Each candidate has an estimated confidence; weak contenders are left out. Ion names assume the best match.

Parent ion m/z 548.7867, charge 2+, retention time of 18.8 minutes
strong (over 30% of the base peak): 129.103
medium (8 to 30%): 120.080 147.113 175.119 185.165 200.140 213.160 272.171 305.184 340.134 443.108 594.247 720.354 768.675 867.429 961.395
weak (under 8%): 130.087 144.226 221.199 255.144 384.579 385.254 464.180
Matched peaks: immonium F at 120.080, y1-H2O at 129.103, y1-NH3 at 130.087, y1 at 147.113, y2-H2O at 200.140, y3 at 305.184, internal FSDN at 464.180, y7 at 720.354, y8 at 867.429
Rank 1: KTFSDNVSAK
ID confidence: 90%
Modifications: none | Chemical formula: C47H77N13O17 | Precursor error: +2.6 ppm | Explained intensity: 53% | Bonds covered: 4 of 9 | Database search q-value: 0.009 | Protein: Uncharacterized protein (FUT82_15895, A0A0B7H2Z3) | Order taken from the database: K1-T2, S4-V7, S8-A9

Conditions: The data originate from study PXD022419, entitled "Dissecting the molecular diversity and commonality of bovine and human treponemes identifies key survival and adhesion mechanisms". Comparative genomics of bovine digital dermatitis treponemes, human treponemes and a bovine gastrointestinal treponeme, supported by shotgun proteomics of the sequenced strains grown in routine culture. Proteomes were used to confirm expression of genes unique to bovine strains, such as the phosphate utilisation cluster and the mannuronic acid sugar pathway. Conditions of this sample: material: cell pellet. Peptides were produced with trypsin as the protease. Acquisition instrument: Q Exactive.